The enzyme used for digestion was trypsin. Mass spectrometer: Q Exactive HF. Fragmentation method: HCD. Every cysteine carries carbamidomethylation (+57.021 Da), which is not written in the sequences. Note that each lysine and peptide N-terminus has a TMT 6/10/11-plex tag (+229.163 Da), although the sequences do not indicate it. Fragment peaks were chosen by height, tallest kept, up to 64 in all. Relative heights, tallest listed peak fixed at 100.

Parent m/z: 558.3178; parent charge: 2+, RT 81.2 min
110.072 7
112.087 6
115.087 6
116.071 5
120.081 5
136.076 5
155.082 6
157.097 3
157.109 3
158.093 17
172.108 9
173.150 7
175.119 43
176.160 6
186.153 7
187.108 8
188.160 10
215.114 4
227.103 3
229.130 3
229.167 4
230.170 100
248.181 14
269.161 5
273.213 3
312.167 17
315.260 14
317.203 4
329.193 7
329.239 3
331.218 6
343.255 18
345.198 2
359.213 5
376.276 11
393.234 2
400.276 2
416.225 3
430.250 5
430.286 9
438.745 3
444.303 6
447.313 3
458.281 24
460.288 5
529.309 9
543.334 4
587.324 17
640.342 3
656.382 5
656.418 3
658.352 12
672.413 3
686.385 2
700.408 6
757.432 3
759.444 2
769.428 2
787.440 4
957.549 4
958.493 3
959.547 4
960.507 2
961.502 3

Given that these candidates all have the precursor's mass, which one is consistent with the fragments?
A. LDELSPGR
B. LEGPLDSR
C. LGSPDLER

Best fit: A
b and y ions that find a matching peak: 10 for A, 4 for B and 3 for C.

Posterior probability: 99%
Interpreted peaks: 175.119: y1, 329.193: y3, 416.225: y4, 529.309: y5, 658.352: y6, 343.255: b1, 458.281: b2, 587.324: b3, 700.408: b4, 787.440: b5, 157.109: y1-H2O, 158.093: y1-NH3, 215.114: y2-NH3, 312.167: y3-NH3, 640.342: y6-H2O, 769.428: b5-H2O, 315.260: a1, 430.286: a2, 672.413: a4, 759.444: a5, 112.087: imm. R-NH3, 230.170: whole tag